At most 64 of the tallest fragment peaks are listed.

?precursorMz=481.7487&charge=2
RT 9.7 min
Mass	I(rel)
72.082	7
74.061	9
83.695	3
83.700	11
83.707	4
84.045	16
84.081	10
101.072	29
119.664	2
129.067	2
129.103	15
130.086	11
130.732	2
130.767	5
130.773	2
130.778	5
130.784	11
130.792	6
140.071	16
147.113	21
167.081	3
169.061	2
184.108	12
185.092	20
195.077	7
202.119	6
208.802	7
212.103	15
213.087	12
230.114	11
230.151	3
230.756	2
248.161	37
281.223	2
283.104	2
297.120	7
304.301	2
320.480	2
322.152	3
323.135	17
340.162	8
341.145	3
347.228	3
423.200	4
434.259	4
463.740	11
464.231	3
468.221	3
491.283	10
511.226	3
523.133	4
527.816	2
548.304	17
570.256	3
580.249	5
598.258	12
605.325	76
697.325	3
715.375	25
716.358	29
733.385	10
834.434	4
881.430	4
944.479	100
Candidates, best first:
1. QTQGGGSVTK	99%
Modifications: none
Elemental formula: C38H67N13O16
Calculated mass: 961.4829 Da
Intensity explained: 58%
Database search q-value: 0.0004
Protein match: Prelamin-A/C (LMNA, P02545)
Residues the ladder does not order: none
Peaks accounted for: 147.113 y1 | 248.161 y2 | 347.228 y3 | 434.259 y4 | 491.283 y5 | 548.304 y6 | 605.325 y7 | 733.385 y8 | 834.434 y9 | 230.114 b2 | 129.103 y1-H2O | 130.086 y1-NH3 | 230.151 y2-H2O | 715.375 y8-H2O | 716.358 y8-NH3 | 212.103 b2-H2O | 213.087 b2-NH3 | 340.162 b3-H2O | 341.145 b3-NH3 | 511.226 b6-H2O | 598.258 b7-H2O | 697.325 b8-H2O | 101.072 a1 | 202.119 a2 | 72.082 immonium V | 74.061 immonium T | 84.045 immonium Q-NH3 | 84.081 immonium K-NH3

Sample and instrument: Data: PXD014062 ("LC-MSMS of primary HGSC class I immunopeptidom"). organism=Homo sapiens. The sample: material: ovarian tumor tissue; clinical group: high-grade serous ovarian carcinoma; extract: MHC class I immunoprecipitated peptides (W6/32). There was no protease digestion in this experiment. Instrument used: Q Exactive HF.